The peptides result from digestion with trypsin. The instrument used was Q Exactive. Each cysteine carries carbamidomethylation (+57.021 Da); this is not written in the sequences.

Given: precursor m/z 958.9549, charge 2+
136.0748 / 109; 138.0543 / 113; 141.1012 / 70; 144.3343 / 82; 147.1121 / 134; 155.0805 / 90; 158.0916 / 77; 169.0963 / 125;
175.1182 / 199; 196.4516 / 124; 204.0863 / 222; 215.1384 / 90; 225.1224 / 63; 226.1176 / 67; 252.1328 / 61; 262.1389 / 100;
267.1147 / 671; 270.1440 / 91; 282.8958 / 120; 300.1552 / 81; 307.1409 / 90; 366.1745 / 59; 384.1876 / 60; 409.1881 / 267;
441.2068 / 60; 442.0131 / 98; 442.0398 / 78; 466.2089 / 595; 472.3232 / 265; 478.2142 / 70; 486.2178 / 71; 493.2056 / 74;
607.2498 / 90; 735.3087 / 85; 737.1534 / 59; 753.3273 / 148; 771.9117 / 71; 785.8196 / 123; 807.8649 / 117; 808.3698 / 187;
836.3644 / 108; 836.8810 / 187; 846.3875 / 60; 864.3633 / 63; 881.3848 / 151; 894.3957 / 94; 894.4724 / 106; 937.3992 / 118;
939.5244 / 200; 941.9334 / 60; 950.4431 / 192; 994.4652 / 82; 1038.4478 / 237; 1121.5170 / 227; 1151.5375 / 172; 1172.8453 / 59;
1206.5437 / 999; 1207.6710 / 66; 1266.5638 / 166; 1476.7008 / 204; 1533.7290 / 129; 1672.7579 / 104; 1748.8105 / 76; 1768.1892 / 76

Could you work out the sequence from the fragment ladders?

The precursor appears at m/z 958.9549 with charge 2+; its neutral mass is 1915.895 Da.

Here is the y series, read from the C-terminus and starting from water plus a proton (19.018):
y1 147.1121: +128.0943 = K
y2 307.1409: +160.0288 = C(+57.02)
y? 493.2056: +186.0647 = a gap (could be W, or A + D, or E + G, in either order)
y? 607.2498: +114.0442 = N
y? 735.3087: +128.0589 = Q
y? 836.3644: +101.0557 = T
y? 937.3992: +101.0348 = T
y? 1038.4478: +101.0486 = T
y? 1151.5375: +113.0897 = L/I
y? 1266.5638: +115.0263 = D
y? 1476.7008: +210.1370 = a gap (could be L/I + P, in either order)
y? 1533.7290: +57.0282 = G
y? 1748.8105: +215.0815 = a gap (could be N + T, or Q + S, in either order)
Subtracting the last y ion from MH+: 168.09 = a gap (could be A + P, in either order)

b series (read from the N-terminus; start 1.007, a proton):
b2 169.0963: +168.0890 = a gap (could be A + P, in either order)
b3 270.1440: +101.0477 = T
b4 384.1876: +114.0436 = N
b5 441.2068: +57.0192 = G

So far the sequence reads [168.0890]TNG[210.1370]DLTTTQN[186.0647]CK, with masses in place of the unread parts. Leu and Ile weigh the same, so both are written L.

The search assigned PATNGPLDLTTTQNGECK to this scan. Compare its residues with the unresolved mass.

168.0890: PA, 168.090 by calculation
210.1370: PL, 210.137 by calculation
186.0647: GE, 186.064 by calculation
The peptide's calculated mass is 1915.895 Da.

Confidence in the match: confident, 99%
Fragment annotation: a2 (141.1012), y1 (147.1121), b2 (169.0963), b3-H2O (252.1328), b3 (270.1440), y2 (307.1409), b4-H2O (366.1745), b4 (384.1876), b5 (441.2068), y4 (493.2056), y5 (607.2498), y6 (735.3087), y7 (836.3644), y8 (937.3992), parent-NH3++ (950.4431), y9 (1038.4478), y10 (1151.5375), y11 (1266.5638), y13 (1476.7008), y14 (1533.7290), y16 (1748.8105)